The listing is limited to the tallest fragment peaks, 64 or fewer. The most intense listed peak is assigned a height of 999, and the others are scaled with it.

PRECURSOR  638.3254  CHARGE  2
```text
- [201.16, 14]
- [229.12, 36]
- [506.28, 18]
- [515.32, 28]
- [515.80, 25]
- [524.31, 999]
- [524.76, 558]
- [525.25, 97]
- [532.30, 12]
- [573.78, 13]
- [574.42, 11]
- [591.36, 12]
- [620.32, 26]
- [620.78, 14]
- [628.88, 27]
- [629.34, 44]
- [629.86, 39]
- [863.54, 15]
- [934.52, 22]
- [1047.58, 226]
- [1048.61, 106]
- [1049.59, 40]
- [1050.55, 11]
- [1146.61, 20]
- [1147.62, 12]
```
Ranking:
- VEPSTETGSLQK (90%)
Monoisotopic mass: 1274.6354 Da; Bond coverage: 2 of 11; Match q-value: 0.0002
Peaks accounted for: a2 201.16, b2 229.12, y10^2+ 524.31, y5 532.30, prec-H2O^2+ 629.34, y10 1047.58, y10 13C 1048.61

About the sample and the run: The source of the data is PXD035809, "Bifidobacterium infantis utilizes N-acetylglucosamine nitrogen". The study covers Bifidobacterium longum subsp. infantis and Bifidobacterium longum subsp. infantis ATCC 15697 = JCM 1222 = DSM 20088. Conditions of this sample: strain: ATCC 15697 (UMA 272); material: cells; medium: modified MRS with L-cysteine 0.03% only; time: mid-exponential phase. Protein digestion was performed with trypsin. Acquisition was done on Orbitrap Fusion. MS2 resolution: low (0.5 m/z tolerance).